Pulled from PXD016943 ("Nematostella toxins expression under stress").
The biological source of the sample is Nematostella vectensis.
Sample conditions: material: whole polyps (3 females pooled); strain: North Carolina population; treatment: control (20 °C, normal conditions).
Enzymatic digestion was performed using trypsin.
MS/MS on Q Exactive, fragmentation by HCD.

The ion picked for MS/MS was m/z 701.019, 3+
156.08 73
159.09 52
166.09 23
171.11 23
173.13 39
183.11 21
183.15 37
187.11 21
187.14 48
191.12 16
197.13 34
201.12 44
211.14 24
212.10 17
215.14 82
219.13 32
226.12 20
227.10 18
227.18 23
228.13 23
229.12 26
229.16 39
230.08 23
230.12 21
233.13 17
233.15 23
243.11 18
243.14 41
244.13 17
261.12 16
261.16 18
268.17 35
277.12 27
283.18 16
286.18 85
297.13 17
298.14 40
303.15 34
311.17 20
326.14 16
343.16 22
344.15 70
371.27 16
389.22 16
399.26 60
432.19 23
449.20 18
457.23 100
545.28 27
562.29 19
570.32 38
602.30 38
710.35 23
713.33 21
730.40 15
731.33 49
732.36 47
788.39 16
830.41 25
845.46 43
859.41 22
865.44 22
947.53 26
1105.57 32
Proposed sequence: ITAFEPEALGNQVEGLEFH
Match confidence: 0.99
Intensity explained: 34%
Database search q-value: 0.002
Protein match: calcium/calmodulin-dependent protein kinase (NEMVEDRAFT_v1g157808, A7RF52)
Protein's organism: Nematostella vectensis
Fragment ions: b3 at 286.18, b2 at 215.14, y1 at 156.08, y6 at 731.33, a2 at 187.14, internal PEA at 298.14, y5 at 602.30, b3-H2O at 268.17, y2 at 303.15, b2-H2O at 197.13, y4 at 545.28, y7 at 830.41, y3 at 432.19, b8 at 859.41, y6-H2O at 713.33, b5 at 562.29, internal TAFE at 449.20, b7 at 788.39